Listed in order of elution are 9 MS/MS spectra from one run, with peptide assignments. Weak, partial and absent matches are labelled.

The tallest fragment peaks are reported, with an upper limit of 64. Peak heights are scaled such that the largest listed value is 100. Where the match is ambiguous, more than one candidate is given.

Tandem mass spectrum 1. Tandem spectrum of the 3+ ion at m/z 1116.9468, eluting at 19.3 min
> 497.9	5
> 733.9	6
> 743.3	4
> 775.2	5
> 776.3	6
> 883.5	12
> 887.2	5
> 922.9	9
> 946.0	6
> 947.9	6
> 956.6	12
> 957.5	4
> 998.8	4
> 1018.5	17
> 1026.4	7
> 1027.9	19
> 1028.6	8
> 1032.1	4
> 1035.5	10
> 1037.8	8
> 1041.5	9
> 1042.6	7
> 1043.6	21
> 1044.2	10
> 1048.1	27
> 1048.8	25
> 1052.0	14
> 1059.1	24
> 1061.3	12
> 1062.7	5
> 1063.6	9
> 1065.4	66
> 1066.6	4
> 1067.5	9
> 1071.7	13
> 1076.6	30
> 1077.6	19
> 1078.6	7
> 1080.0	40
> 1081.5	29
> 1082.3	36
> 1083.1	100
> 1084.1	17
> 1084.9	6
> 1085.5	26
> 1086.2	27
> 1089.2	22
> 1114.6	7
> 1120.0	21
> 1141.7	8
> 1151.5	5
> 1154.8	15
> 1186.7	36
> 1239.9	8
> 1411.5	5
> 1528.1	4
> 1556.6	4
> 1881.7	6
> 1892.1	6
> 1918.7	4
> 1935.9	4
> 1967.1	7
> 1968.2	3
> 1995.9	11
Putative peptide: unidentified

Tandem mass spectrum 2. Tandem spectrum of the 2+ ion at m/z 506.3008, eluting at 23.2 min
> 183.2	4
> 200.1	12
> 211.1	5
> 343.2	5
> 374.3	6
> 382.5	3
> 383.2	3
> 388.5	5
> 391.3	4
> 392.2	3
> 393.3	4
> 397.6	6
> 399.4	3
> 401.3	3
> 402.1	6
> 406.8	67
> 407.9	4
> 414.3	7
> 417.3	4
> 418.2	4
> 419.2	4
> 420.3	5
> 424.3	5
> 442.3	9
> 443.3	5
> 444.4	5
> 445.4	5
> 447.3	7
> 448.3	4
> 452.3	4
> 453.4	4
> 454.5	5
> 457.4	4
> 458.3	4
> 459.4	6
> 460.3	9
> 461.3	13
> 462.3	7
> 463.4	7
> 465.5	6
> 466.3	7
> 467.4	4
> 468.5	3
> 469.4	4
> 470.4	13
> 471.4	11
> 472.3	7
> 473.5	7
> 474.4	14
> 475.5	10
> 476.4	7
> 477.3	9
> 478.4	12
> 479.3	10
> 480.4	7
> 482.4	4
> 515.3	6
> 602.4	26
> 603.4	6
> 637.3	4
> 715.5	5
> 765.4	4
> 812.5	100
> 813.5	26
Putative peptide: AKPISTAAPR, probable
Peak labels:
y3	343.2
y4	414.3
y5	515.3
y6	602.4
y7	715.5
y8	812.5
y8^2	406.8
b2	200.1
b2-NH3	183.2
b4-NH3	393.3
y6 isotope	603.4
y8 isotope	813.5

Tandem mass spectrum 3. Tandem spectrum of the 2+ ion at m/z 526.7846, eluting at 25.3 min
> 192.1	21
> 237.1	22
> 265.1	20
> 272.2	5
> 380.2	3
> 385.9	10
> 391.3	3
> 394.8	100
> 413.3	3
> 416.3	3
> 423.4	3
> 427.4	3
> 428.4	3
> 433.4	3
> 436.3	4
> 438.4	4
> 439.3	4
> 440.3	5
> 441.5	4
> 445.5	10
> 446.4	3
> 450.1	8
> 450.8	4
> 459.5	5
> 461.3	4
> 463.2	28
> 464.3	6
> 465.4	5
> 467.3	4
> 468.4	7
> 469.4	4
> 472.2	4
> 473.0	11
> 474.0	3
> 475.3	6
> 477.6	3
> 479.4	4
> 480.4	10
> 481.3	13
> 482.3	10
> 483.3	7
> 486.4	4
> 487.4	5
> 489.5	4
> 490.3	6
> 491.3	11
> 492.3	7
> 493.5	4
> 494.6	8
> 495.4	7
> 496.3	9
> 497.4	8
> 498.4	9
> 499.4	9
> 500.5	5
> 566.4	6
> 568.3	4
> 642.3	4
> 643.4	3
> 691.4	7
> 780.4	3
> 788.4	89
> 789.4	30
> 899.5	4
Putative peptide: no confident match

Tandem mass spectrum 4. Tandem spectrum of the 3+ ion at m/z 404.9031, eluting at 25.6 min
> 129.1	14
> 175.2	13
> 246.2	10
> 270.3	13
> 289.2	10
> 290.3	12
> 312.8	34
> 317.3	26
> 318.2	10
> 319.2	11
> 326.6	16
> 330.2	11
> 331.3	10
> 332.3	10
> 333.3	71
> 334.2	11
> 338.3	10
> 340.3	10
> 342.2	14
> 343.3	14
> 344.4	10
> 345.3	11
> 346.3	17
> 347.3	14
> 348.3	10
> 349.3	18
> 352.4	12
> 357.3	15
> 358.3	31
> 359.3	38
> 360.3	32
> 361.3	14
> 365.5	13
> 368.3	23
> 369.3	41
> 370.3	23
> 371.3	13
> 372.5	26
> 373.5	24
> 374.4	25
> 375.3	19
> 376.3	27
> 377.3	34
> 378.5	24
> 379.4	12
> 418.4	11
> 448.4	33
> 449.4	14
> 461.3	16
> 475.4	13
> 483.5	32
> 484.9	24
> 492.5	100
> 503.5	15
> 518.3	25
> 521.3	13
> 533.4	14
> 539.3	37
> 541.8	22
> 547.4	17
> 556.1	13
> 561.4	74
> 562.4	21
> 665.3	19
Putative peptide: unidentified

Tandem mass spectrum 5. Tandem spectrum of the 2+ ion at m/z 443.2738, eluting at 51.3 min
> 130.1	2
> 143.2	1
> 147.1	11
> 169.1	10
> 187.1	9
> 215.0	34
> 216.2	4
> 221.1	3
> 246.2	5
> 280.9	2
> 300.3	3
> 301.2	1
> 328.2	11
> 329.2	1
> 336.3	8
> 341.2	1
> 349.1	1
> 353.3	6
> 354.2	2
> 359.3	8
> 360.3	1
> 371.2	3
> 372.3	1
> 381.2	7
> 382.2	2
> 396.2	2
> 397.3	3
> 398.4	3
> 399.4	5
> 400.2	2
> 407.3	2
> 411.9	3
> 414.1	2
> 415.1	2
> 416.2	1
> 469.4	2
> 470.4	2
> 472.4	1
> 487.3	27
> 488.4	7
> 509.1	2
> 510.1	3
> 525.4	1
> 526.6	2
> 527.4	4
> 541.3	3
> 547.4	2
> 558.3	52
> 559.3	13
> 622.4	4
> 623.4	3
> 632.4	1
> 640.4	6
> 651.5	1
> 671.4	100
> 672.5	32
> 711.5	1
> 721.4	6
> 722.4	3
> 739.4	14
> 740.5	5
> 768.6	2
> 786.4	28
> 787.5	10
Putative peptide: VELQGIVK, probable
Peak labels:
y1	147.1
y2	246.2
y3	359.3
y7	786.4
b4	470.4
b7	739.4
y4-NH3	399.4
b6-H2O	622.4
b7-H2O	721.4
y3 isotope	360.3
y4-NH3 isotope	400.2
b7 isotope	740.5
y7 isotope	787.5

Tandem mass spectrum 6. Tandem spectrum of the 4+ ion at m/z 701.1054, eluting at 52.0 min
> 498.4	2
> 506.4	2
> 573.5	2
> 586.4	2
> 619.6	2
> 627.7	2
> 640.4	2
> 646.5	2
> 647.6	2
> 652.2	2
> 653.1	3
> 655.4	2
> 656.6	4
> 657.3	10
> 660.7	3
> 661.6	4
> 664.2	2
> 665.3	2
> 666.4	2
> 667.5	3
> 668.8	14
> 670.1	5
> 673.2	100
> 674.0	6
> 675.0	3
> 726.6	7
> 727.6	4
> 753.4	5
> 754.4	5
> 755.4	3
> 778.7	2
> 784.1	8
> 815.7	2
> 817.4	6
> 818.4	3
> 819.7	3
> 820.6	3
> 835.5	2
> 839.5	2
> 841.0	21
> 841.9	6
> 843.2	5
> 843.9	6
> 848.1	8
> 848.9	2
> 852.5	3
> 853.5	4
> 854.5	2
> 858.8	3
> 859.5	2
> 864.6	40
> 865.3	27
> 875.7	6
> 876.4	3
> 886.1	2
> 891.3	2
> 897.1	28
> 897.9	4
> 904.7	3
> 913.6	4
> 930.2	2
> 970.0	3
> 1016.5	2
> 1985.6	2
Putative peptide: LPAADRLQELQDLM[Oxidation]FRENENNLR, probable
Peak labels:
y11^2	726.6
y12^2	784.1
y13^2	848.1
y14^2	904.7
y20^3	841.0
y21^3	864.6
y22^3	897.1
b8	865.3

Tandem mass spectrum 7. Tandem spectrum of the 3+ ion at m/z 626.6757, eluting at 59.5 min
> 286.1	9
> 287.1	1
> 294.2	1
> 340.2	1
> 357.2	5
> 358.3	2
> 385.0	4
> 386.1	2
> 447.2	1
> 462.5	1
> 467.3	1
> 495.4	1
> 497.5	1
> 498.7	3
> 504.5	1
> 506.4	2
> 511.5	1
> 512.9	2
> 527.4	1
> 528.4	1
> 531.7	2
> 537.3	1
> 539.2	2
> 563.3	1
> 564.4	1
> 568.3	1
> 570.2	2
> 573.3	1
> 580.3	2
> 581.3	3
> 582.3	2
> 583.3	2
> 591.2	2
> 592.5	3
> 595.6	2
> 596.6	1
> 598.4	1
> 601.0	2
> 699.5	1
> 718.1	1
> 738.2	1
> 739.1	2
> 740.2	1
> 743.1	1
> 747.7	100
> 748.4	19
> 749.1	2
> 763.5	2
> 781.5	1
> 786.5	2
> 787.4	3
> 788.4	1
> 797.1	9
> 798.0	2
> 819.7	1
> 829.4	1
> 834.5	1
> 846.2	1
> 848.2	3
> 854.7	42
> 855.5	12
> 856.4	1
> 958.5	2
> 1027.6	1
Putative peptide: GLDVPNVAHVIQYDLPK, probable
Peak labels:
y3	357.2
y10^2	592.5
y13^2	747.7
y13^3	498.7
y14^2	797.1
y14^3	531.7
y15^2	854.7
b3	286.1
b4	385.0
y8-NH3	958.5
b8-H2O	748.4
y3 isotope	358.3

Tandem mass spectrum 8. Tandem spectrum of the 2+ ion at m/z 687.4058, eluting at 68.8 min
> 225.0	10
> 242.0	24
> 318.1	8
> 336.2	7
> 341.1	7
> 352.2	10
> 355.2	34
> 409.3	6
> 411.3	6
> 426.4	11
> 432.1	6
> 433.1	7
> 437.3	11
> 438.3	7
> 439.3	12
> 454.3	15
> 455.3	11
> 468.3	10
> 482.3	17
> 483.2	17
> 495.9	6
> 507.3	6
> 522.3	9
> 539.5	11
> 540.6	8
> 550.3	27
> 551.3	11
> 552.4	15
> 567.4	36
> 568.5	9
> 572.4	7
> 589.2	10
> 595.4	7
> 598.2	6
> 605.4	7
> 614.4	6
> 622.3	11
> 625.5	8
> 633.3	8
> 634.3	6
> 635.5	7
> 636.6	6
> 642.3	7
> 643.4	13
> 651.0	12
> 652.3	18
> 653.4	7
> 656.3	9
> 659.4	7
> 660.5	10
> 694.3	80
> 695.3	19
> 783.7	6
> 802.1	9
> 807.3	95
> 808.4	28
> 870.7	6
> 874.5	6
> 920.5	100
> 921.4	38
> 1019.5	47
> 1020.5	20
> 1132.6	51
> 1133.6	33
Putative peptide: LQLVLLPDFTSK, confident
Peak labels:
y4	482.3
y6	694.3
y7	807.3
y8	920.5
y9	1019.5
y10	1132.6
b2	242.0
b3	355.2
b4	454.3
b5	567.4
y3-NH3	318.1
b2-NH3	225.0
b4-NH3	437.3
b5-NH3	550.3
b8-H2O	874.5
b5-NH3 isotope	551.3
b5 isotope	568.5
y6 isotope	695.3
y7 isotope	808.4
y8 isotope	921.4
y9 isotope	1020.5
y10 isotope	1133.6

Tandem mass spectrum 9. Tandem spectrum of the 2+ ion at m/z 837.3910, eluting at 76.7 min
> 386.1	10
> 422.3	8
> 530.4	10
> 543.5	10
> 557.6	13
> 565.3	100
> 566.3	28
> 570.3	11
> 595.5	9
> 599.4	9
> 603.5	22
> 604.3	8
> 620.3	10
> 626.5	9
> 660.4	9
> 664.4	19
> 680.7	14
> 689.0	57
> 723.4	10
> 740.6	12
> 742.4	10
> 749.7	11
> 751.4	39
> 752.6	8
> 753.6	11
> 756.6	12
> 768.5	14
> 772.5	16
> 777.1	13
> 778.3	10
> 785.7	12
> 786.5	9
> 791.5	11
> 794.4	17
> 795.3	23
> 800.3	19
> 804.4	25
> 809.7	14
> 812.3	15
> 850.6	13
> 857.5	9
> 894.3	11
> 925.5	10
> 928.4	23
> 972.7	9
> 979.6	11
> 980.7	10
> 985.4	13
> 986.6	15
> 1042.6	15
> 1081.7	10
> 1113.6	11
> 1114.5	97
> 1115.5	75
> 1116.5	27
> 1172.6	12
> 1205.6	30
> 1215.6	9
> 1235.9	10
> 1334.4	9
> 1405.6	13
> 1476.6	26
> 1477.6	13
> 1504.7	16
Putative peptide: no peptide assigned

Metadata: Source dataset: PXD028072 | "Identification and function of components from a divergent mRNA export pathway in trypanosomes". The sample was taken from Trypanosoma cruzi Dm28c. The study looks for protein interactors of the mRNA export factors TcSub2 and TceIF4AIII in Trypanosoma cruzi, to find new parts of the trypanosome mRNA maturation and export machinery. Each bait purification is paired with a wild-type control purification. Experimental condition: strain: Dm28c; genotype: wild type. Protease for the digest: trypsin. Run on LTQ Orbitrap XL ETD. Expect fragment mass errors of up to 0.5 m/z.